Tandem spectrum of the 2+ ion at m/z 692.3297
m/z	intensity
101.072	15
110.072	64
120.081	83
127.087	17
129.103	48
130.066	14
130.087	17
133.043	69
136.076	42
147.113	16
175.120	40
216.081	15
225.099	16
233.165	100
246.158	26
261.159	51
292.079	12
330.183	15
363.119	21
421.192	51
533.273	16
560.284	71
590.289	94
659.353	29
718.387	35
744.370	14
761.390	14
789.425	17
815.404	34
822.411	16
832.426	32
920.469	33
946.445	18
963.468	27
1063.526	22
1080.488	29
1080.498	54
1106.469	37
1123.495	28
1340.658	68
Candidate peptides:
* FLC[+57.0215]MAK[+43.0058]GGGSANK, 90%
PTMs: carbamidomethylation on C3 and carbamylation on K6
Calculated monoisotopic mass: 1382.6435 Da
Precursor mass error: +1.0 ppm
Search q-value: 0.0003
Observed mass: 1382.645 Da
Residues the ladder does not order: F1-L2, G8-A11
Annotated peaks:
m/z 147.113: y1
m/z 533.273: y6
m/z 590.289: y7
m/z 761.390: y8
m/z 832.426: y9
m/z 963.468: y10
m/z 261.159: b2
m/z 421.192: b3
m/z 1123.495: b11
m/z 129.103: y1-H2O
m/z 130.087: y1-NH3
m/z 744.370: y8-NH3
m/z 815.404: y9-NH3
m/z 946.445: y10-NH3
m/z 1106.469: b11-NH3
m/z 233.165: a2
m/z 292.079: int C[+57.0215]M
m/z 120.081: Imm-F
m/z 133.043: Imm-C(cam)

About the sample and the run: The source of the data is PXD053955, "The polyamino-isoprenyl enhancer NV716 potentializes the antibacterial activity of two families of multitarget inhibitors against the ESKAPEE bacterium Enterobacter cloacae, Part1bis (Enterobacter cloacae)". The sample material stems from Enterobacter cloacae. Experimental condition: strain: ATCC 23355; material: cell lysate; extract: streptavidin enrichment of click-labelled proteins. The peptides result from digestion with trypsin. Run on Q Exactive Plus. Note that fragments of known charge are reported as if singly charged.